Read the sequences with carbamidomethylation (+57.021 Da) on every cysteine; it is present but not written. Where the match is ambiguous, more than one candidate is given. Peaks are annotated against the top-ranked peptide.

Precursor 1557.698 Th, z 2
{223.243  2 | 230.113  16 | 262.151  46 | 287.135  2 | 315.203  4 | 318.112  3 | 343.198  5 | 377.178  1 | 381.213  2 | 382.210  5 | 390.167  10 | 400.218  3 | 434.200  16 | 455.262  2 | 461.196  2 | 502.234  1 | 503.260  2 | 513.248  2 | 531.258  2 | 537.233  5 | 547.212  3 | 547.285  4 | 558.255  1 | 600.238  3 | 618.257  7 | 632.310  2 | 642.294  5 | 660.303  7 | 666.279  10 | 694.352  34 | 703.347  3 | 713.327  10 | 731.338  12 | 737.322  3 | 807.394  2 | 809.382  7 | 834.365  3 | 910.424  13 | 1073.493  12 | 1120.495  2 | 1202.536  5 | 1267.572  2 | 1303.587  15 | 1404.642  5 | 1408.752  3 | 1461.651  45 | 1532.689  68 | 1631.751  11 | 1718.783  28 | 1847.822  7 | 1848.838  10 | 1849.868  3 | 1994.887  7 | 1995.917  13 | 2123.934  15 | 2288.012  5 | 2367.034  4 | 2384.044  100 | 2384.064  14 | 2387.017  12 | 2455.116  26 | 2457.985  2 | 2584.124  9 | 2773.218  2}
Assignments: [(262.151, "y2"), (377.178, "y3"), (434.200, "y4"), (547.285, "y5"), (694.352, "y6"), (809.382, "y7"), (910.424, "y8"), (1073.493, "y9"), (1202.536, "y10"), (1303.587, "y11"), (1404.642, "y12"), (1461.651, "y13"), (1532.689, "y14"), (1631.751, "y15"), (1718.783, "y16"), (1847.822, "y17"), (1994.887, "y18"), (2123.934, "y19"), (2384.064, "y21"), (2455.116, "y22"), (2584.124, "y23"), (230.113, "b3"), (343.198, "b4"), (400.218, "b5"), (531.258, "b6"), (660.303, "b7"), (731.338, "b8"), (1120.495, "b11"), (1267.572, "b12"), (2367.034, "y21-NH3"), (382.210, "b5-H2O"), (513.248, "b6-H2O"), (642.294, "b7-H2O"), (713.327, "b8-H2O"), (2288.012, "b22-H2O"), (315.203, "a4"), (632.310, "a7"), (703.347, "a8"), (318.112, "internal GME"), (390.167, "internal PYE"), (537.233, "internal PYEF"), (666.279, "internal PYEFE"), (1848.838, "y17 M+1")]
Top hit: TGAIGMEAPYEFESVAGTTEYTDFLGDSR
Reliability: 99%
Modified residues: none; Chemical formula: C136H200N32O50S; Theoretical neutral mass: 3113.3812 Da; Matched intensity: 75%; Backbone bonds with an ion: 24 of 28; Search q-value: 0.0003; From protein: Putative myo-inositol-1-phosphate synthase (NVIE_008100, A0A060HP99); Stretches of unproven order: T1-A3, P9-Y10, S28-R29

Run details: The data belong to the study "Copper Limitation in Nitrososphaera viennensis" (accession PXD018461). Taxon: Nitrososphaera viennensis EN76. Cleavage enzyme: trypsin. Spectra from Q Exactive Plus. Fragment peaks have been charge-reduced to 1+ wherever their charge could be determined.